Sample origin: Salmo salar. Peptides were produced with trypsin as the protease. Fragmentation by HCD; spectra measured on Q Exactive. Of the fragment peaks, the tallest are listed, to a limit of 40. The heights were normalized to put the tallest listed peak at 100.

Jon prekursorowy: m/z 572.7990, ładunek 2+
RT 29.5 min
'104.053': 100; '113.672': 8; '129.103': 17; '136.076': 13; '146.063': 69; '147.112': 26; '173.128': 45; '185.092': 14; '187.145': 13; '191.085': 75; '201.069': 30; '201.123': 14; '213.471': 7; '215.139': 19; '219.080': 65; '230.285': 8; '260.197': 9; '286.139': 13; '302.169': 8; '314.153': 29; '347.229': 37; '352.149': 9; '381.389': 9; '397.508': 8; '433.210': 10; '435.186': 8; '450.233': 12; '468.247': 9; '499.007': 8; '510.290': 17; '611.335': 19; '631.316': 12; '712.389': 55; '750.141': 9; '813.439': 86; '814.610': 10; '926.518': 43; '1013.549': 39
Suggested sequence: MSITTTYSLK
Certainty: 99%
PTMs: none
Molecular formula: C50H85N11O17S
Species: Salmo salar
Measured neutral mass: 1143.583 Da
Marked peaks: 104.05 immonium M | 129.10 y1-H2O | 136.08 immonium Y | 147.11 y1 | 173.13 int SI-CO | 187.15 int IT-CO | 191.09 a2 | 201.07 b2-H2O | 201.12 int SI | 215.14 int IT | 219.08 b2 | 260.20 y2 | 302.17 int SIT | 314.15 b3-H2O | 347.23 y3 | 352.15 int TYS | 433.21 b4 | 510.29 y4 | 611.34 y5 | 712.39 y6 | 813.44 y7 | 926.52 y8 | 1013.55 y9